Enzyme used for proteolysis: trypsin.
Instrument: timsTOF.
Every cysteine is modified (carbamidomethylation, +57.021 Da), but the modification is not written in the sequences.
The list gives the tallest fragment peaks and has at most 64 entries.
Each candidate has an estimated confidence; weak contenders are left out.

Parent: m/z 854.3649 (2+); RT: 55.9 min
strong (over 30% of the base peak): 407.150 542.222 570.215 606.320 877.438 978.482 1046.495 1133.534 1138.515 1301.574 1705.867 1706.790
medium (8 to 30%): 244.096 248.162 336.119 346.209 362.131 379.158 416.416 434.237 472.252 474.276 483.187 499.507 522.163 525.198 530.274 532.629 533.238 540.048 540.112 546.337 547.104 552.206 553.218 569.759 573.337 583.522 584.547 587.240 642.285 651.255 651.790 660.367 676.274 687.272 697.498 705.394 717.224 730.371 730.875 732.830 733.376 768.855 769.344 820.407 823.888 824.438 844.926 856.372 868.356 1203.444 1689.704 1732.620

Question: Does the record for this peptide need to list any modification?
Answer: None.

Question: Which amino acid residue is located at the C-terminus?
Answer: K, that is, lysine.

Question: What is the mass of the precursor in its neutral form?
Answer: 1706.715 Da, the result of (m/z minus 1.00728) times 2.

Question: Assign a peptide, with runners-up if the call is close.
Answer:
1. GDAYYCTGDVTAWTK, probability 0.99

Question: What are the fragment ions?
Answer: b3 at 244.096, y2 at 248.162, a4 at 379.158, b4 at 407.150, y3 at 434.237, a5 at 542.222, b5-H2O at 552.206, y10++ at 569.759, b5 at 570.215, y5 at 606.320, y11-H2O++ at 642.285, y6 at 705.394, y12++ at 732.830, y7 at 820.407, y8 at 877.438, y9 at 978.482, y10 at 1138.515, b11 at 1203.444, y11 at 1301.574
Likely interfering peptide: VFVGGLSPDTSEEQIK [z=2] - b3 at 346.209, b6 at 573.337, b7 at 660.367, y9 at 1046.495